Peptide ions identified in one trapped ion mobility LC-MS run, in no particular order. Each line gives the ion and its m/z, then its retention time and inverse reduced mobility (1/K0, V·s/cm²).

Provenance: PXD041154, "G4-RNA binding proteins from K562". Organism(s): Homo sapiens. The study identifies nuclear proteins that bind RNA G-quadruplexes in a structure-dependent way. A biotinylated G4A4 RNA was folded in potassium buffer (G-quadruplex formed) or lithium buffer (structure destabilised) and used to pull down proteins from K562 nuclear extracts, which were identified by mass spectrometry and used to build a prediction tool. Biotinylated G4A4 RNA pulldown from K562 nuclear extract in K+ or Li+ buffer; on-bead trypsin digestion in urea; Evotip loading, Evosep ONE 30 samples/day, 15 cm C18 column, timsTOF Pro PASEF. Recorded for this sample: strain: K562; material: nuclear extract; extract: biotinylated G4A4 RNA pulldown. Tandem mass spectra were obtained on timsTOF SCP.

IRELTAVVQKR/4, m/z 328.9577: 13.7 min, 1/K0 0.687
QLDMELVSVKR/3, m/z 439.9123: 23.3 min, 1/K0 0.751
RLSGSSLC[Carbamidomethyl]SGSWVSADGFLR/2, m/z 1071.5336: 31.8 min, 1/K0 1.185
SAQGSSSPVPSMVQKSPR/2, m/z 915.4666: 15.5 min, 1/K0 1.103
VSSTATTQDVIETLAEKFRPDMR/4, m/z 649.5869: 41.2 min, 1/K0 0.868
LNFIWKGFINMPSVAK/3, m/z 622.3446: 39.9 min, 1/K0 0.867
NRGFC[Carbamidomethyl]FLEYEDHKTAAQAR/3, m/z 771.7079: 20.8 min, 1/K0 0.980
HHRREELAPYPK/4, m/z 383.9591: 8.7 min, 1/K0 0.696
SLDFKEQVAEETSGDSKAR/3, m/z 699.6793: 19.6 min, 1/K0 0.980
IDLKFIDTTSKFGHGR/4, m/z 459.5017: 24.4 min, 1/K0 0.735
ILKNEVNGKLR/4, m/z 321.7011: 11.1 min, 1/K0 0.680
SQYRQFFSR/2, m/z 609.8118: 18.7 min, 1/K0 0.921
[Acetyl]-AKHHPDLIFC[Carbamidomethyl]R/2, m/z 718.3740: 17.9 min, 1/K0 0.992
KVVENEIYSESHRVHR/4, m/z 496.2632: 13.0 min, 1/K0 0.745
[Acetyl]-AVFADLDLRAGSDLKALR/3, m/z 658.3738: 39.7 min, 1/K0 0.922
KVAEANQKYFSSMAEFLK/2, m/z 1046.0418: 29.8 min, 1/K0 1.175
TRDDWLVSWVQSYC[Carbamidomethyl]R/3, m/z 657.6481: 41.1 min, 1/K0 0.844
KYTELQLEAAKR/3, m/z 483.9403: 14.6 min, 1/K0 0.788
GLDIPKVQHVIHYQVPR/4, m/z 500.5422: 23.2 min, 1/K0 0.843
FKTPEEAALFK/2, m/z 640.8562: 23.8 min, 1/K0 0.932
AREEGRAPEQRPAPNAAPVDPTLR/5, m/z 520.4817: 13.7 min, 1/K0 0.884
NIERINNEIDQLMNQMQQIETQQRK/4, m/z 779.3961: 41.7 min, 1/K0 0.939
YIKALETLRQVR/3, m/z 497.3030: 21.4 min, 1/K0 0.795
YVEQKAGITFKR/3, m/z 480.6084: 13.9 min, 1/K0 0.781
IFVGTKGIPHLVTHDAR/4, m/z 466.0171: 19.7 min, 1/K0 0.783
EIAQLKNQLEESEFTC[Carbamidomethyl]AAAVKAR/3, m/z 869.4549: 26.2 min, 1/K0 1.074
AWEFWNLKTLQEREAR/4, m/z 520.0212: 32.2 min, 1/K0 0.788
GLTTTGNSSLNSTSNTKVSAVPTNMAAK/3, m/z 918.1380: 19.0 min, 1/K0 1.008
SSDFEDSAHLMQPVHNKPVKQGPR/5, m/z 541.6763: 15.5 min, 1/K0 0.871
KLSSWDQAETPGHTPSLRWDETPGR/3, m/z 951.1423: 23.3 min, 1/K0 0.971
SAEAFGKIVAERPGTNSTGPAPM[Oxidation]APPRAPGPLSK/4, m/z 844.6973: 21.0 min, 1/K0 1.034
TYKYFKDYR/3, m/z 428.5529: 15.4 min, 1/K0 0.754